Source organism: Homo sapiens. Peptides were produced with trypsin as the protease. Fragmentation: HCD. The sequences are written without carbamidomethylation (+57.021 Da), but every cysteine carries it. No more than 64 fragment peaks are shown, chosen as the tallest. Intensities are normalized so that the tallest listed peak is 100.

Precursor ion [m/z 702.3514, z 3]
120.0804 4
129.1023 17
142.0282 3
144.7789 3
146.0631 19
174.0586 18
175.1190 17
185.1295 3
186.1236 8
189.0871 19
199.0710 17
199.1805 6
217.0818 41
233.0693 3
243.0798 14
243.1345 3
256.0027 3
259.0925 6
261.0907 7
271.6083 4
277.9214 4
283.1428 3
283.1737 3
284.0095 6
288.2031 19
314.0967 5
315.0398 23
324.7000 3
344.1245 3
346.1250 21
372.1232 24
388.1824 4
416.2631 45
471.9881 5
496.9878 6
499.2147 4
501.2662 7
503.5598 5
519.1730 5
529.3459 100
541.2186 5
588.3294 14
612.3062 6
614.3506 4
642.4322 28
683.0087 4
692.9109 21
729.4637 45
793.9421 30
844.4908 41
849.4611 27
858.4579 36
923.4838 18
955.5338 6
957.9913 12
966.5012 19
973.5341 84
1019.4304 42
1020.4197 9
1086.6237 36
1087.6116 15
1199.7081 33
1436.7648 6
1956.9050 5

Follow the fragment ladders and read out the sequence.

The precursor appears at m/z 702.3514 with charge 3+; its neutral mass is 2104.032 Da.

Stepping through the y ions from the C-terminus, beginning from water plus a proton (19.018):
y1 175.1190: +156.1012 = R
y2 288.2031: +113.0841 = L/I
y3 416.2631: +128.0600 = Q
y4 529.3459: +113.0828 = L/I
y5 642.4322: +113.0863 = L/I
y6 729.4637: +87.0315 = S
y7 844.4908: +115.0271 = D
y8 973.5341: +129.0433 = E
y9 1086.6237: +113.0896 = L/I
y10 1199.7081: +113.0844 = L/I
From the final y ion to the whole peptide (MH+): 905.33 = an unassigned stretch

b ions in order from the N-terminus, measured from a proton (1.007):
b1 174.0586: +173.0513 = M with the terminal +42.01
b2 261.0907: +87.0321 = S
b4 519.1730: +258.0823 = tentatively E + E
b(n) 1019.4304: +500.2574 = an unassigned stretch

Joining the ladders at b 519.1730 and y 1199.7081: 387.17 = an unassigned stretch

These steps get as far as [Acetyl]-MS[258.0823][387.17]LLEDSLLQLR, leaving the gaps open. I and L are not distinguished.

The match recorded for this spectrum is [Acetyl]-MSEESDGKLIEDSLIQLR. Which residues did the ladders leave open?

Gap 258.0823 -> EE (258.085)
Gap 387.17 -> SDGK (387.175)
Calculated mass 2104.036 Da; observed 2104.032 Da.

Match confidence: 0.99
Marked peaks:
- y4, 529.3459
- y8, 973.5341
- y3, 416.2631
- y6, 729.4637
- b9, 1019.4304
- y7, 844.4908
- int SE, 217.0818
- y15(2+), 858.4579
- y9, 1086.6237
- y10, 1199.7081
- y14(2+), 793.9421
- y5, 642.4322
- y15-18(2+), 849.4611
- b3-18, 372.1232
- int SEE, 346.1250
- y12(2+), 692.9109
- y2, 288.2031
- int SE-28, 189.0871
- a1, 146.0631
- y17(2+), 966.5012
- b1, 174.0586
- int SE-18, 199.0710
- y1, 175.1190
- b2-18, 243.0798
- y17-17(2+), 957.9913
- int GK, 186.1236
- b2, 261.0907
- int EE, 259.0925
- b4, 519.1730
- int SDGK, 388.1824
- int IE, 243.1345